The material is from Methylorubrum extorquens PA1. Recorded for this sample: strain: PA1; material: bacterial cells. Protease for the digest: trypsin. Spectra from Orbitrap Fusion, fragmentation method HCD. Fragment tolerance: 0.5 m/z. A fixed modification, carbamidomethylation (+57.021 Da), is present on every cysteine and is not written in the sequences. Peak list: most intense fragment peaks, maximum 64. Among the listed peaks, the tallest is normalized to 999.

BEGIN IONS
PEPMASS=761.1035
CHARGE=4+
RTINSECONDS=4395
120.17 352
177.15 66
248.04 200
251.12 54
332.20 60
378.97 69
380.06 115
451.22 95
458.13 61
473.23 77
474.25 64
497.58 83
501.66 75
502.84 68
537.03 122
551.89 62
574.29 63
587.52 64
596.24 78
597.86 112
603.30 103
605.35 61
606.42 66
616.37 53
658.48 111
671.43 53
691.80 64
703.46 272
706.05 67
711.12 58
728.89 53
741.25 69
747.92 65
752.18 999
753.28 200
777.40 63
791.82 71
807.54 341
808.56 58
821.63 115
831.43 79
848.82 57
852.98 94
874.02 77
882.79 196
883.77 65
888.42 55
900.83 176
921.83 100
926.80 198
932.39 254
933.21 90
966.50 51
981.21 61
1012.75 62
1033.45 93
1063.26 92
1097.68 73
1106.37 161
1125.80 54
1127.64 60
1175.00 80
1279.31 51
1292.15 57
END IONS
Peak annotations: y(3) +LYR 451.22; y(9)(2+) 603.30; y(11)(2+) +SL 703.46; y(12)(2+) +P 752.18; y(23)(3+) 932.39; b(2) +(+43.01)-GF 248.04; b(3) +M 378.97; y(15)-H2O(2+) or y(15)-NH3(2+) 921.83; y(18)(2+) or b(19)(2+) 1106.37; y(19)(2+) or b(20)(2+) 1175.00; imm F 120.17
Peptide matches:
- (+43.01)-GFMTTIHSYTNDQPSLDQMHKDLYR - very weak
Neutral mass: 3040.385 Da